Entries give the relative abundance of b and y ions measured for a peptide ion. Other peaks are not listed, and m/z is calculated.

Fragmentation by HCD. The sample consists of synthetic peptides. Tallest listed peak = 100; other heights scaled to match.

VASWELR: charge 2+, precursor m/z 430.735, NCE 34
peak 171.113 27.0 b_2
peak 175.119 33.0 y_1
peak 258.145 2.7 b_3
peak 288.203 39.1 y_2
peak 302.166 4.6 y_4^2
peak 417.246 21.7 y_3
peak 603.325 22.5 y_4
peak 690.357 100.0 y_5
peak 761.394 55.9 y_6

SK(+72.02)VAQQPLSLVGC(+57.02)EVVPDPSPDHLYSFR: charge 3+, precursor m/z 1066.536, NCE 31
peak 175.119 4.2 y_1
peak 288.155 100.0 b_2
peak 322.187 0.4 y_2
peak 387.224 49.4 b_3
peak 409.219 7.1 y_3
peak 458.261 19.3 b_4
peak 506.277 0.6 b_9^2
peak 517.756 1.1 y_8^2
peak 572.283 6.9 y_4
peak 586.320 12.8 b_5
peak 609.799 37.8 y_10^2
peak 685.367 0.2 y_5
peak 714.378 21.1 b_6
peak 715.839 13.9 y_12^2
peak 720.879 0.6 b_13^2
peak 765.373 9.6 y_13^2
peak 811.431 0.4 b_7
peak 822.426 10.9 y_6
peak 879.428 2.3 y_15^2
peak 924.515 0.5 b_8
peak 987.954 6.1 y_17^2
peak 1011.547 1.6 b_9
peak 1034.505 2.1 y_8
peak 1039.035 1.1 b_19^2
peak 1094.031 3.1 y_19^2
peak 1124.631 3.2 b_10
peak 1218.590 40.8 y_10
peak 1223.699 0.7 b_11
peak 1333.617 3.5 y_11
peak 1430.670 32.0 y_12
peak 1440.752 3.1 b_13
peak 1529.738 4.7 y_13
peak 1569.794 0.3 b_14
peak 1628.807 0.4 y_14
peak 1757.849 0.5 y_15

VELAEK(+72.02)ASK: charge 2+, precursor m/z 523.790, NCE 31
peak 147.113 31.8 y_1
peak 229.118 100.0 b_2
peak 234.145 5.9 y_2
peak 305.182 11.8 y_3
peak 342.202 9.1 b_3
peak 353.193 5.1 y_6^2
peak 371.703 0.5 b_6^2
peak 407.221 0.1 b_7^2
peak 409.735 6.7 y_7^2
peak 413.239 2.1 b_4
peak 450.737 0.1 b_8^2
peak 474.256 1.3 y_8^2
peak 505.298 22.2 y_4
peak 542.282 0.7 b_5
peak 634.341 31.8 y_5
peak 705.378 55.6 y_6
peak 742.398 0.1 b_6
peak 818.462 79.9 y_7
peak 900.467 0.2 b_8
peak 947.504 19.1 y_8

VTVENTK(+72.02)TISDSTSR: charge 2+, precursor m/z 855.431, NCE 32
peak 175.119 17.5 y_1
peak 201.123 78.9 b_2
peak 262.151 13.4 y_2
peak 300.192 8.0 b_3
peak 363.199 9.7 y_3
peak 383.190 1.3 y_7^2
peak 429.234 12.5 b_4
peak 450.231 42.5 y_4
peak 533.772 0.3 y_9^2
peak 543.277 5.9 b_5
peak 565.258 21.1 y_5
peak 584.296 4.4 y_10^2
peak 630.820 2.1 b_11^2
peak 641.318 1.7 y_11^2
peak 644.325 5.8 b_6
peak 652.290 100.0 y_6
peak 765.374 73.2 y_7
peak 844.441 0.6 b_7
peak 866.421 93.4 y_8
peak 945.489 0.3 b_8
peak 1066.537 67.7 y_9
peak 1167.585 46.0 y_10
peak 1281.628 54.4 y_11
peak 1410.671 37.8 y_12
peak 1509.739 7.3 y_13
peak 1610.787 2.3 y_14

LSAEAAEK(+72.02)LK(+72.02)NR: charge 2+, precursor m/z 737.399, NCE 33
peak 175.119 25.9 y_1
peak 201.123 19.3 b_2
peak 272.160 8.3 b_3
peak 289.162 26.0 y_2
peak 401.203 15.7 b_4
peak 472.240 10.3 b_5
peak 489.278 44.5 y_3
peak 537.301 6.5 y_8^2
peak 602.362 45.5 y_4
peak 672.320 3.9 b_7
peak 802.478 54.2 y_5
peak 872.436 2.3 b_8
peak 931.521 77.4 y_6
peak 985.520 4.6 b_9
peak 1002.558 100.0 y_7
peak 1073.595 96.2 y_8
peak 1185.636 4.7 b_10
peak 1202.638 39.1 y_9
peak 1273.675 29.8 y_10
peak 1360.707 15.6 y_11

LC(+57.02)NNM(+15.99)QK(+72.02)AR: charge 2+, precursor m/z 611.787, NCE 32
peak 175.119 42.6 y_1
peak 246.156 44.3 y_2
peak 418.208 7.0 y_6^2
peak 446.272 28.7 y_3
peak 475.230 9.3 y_7^2
peak 524.731 0.4 b_8^2
peak 574.331 32.6 y_4
peak 721.366 22.0 y_5
peak 835.409 38.6 y_6
peak 949.452 100.0 y_7

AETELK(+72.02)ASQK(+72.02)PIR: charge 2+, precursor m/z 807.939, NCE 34
peak 175.119 100.0 y_1
peak 201.087 22.1 b_2
peak 288.203 11.7 y_2
peak 302.135 11.2 b_3
peak 385.256 39.1 y_3
peak 431.177 14.9 b_4
peak 585.372 17.3 y_4
peak 713.430 7.9 y_5
peak 800.462 42.5 y_6
peak 871.500 68.7 y_7
peak 1071.616 34.2 y_8
peak 1184.700 8.2 y_9